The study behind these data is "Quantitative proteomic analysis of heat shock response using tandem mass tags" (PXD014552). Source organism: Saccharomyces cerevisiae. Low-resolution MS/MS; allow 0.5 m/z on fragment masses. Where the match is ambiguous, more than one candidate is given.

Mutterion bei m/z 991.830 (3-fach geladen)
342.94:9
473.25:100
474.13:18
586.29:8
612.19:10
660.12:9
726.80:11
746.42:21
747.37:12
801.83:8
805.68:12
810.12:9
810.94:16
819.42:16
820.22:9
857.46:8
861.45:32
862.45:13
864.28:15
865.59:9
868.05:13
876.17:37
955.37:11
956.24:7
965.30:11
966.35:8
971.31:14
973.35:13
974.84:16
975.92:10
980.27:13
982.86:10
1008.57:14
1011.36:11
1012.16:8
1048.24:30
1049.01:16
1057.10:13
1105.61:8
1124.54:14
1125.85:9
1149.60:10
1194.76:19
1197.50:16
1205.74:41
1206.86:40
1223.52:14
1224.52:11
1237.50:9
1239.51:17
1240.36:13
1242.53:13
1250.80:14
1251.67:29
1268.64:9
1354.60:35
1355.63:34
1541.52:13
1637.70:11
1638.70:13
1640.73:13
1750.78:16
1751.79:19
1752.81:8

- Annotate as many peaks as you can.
  473.25,y2
474.13,y2 M+1
586.29,y3
726.80,b10^2
746.42,y4
747.37,y4 M+1
819.42,b11^2
861.45,y5
862.45,y5 M+1
864.28,b5
868.05,y12^2
876.17,b12^2
1008.57,y6
1011.36,b6
1057.10,b15^2
1105.61,b16-H2O^2
1124.54,b7
1194.76,b17^2
1223.52,y8
1224.52,y8 M+1
1239.51,b8
1240.36,b8 M+1
1354.60,b9
1355.63,b9 M+1
1637.70,b11
1638.70,b11 M+1
1750.78,b12
1751.79,b12 M+1

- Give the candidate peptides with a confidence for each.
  {"[+229.1629]-YDIDQFLDDPWLNTFDC[+57.0215]LPK[+229.1629]": "very high, 99%"}